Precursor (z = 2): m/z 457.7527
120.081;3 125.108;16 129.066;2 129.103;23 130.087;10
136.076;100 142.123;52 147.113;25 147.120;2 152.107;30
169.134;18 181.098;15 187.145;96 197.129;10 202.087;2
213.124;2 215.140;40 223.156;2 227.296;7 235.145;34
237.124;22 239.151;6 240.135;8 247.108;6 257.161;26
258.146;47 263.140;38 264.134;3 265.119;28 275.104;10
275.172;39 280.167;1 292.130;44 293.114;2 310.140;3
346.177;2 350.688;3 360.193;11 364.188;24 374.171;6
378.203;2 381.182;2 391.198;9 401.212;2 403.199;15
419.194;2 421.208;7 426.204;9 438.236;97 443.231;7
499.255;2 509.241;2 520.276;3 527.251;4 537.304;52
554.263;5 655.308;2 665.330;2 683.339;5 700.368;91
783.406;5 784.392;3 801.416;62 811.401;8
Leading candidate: LTYVYQK
Posterior probability: 0.99
Modifications: none
Elemental formula: C44H67N9O12
Share of listed intensity explained: 81%
Backbone bonds with an ion: 6 of 6
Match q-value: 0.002
Neutral mass: 913.491 Da
Peptide ends: one end was not made by the enzyme
Order not fixed by the main ion series: none
Ions assigned: y1 at 147.11; y2 at 275.17; y3 at 438.24; y4 at 537.30; y5 at 700.37; y5(2+) at 350.69; y6 at 801.42; y6(2+) at 401.21; b2 at 215.14; b3 at 378.20; y1-18 at 129.10; y1-17 at 130.09; y2-18 at 257.16; y2-17 at 258.15; y3-17 at 421.21; y4-17 at 520.28; y5-17 at 683.34; y6-18 at 783.41; y6-17 at 784.39; b2-18 at 197.13; b3-18 at 360.19; a2 at 187.15; internal YV-28 at 235.15; internal TY-28 at 237.12; internal TY-18 at 247.11; internal YV at 263.14; internal YQ-28 at 264.13; internal TY at 265.12; internal YQ at 292.13; internal TYV-18 at 346.18; internal TYV at 364.19; internal VYQ at 391.20; internal YVY at 426.20; internal TYVY at 527.25; internal YVYQ at 554.26; immonium Y at 136.08

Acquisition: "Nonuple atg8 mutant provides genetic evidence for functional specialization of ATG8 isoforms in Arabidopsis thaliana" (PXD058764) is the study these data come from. Species sampled: Arabidopsis thaliana. Sample conditions: strain: Col-0; material: seedlings, 7-day-old; extract: streptavidin pull-down of biotinylated proteins, on-bead trypsin digest. enzyme=trypsin. Fragmentation by HCD; spectra measured on Orbitrap Exploris 480.